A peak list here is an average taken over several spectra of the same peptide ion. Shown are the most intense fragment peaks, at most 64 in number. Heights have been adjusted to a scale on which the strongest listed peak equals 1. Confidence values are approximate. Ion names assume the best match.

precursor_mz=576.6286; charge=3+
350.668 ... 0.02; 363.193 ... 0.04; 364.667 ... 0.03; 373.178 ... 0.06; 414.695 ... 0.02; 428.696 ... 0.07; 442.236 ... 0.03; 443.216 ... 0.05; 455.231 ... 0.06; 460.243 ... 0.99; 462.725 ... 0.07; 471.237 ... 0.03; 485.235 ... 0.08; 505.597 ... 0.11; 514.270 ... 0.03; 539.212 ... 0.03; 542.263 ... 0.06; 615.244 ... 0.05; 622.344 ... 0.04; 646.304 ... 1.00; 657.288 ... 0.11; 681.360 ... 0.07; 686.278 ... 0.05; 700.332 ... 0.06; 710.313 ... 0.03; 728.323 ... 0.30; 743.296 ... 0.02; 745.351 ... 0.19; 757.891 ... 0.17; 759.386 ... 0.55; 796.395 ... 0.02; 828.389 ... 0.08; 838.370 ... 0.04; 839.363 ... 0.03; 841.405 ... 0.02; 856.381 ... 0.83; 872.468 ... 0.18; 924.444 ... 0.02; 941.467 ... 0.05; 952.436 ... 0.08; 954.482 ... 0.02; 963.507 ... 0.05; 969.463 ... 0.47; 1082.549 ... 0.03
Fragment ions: y3 at 363.193, b7(2+) at 364.667, b8(2+) at 428.696, y4-H2O at 442.236, y4-NH3 at 443.216, b4 at 455.231, y4 at 460.243, b9(2+) at 485.235, a5 at 514.270, b5 at 542.263, y6 at 646.304, b6 at 657.288, a7 at 700.332, b7-H2O at 710.313, b7 at 728.323, y7 at 759.386, a8 at 828.389, b8-H2O at 838.370, b8-H2O iso1 at 839.363, b8 at 856.381, y8 at 872.468, a9 at 941.467, b9-NH3 at 952.436, b9 at 969.463, b10 at 1082.549
Match: GLFHSDAQLLADPSTR
Confidence in the match: secure
PTMs: none
Chemical formula: C75H118N22O25
Calculated mass: 1726.8638 Da
Intensity explained: 83%
Residues whose order the peaks leave open: G1-H4, A11-D12, S14-R16

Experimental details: organism=Zea mays. Frag. method: CID.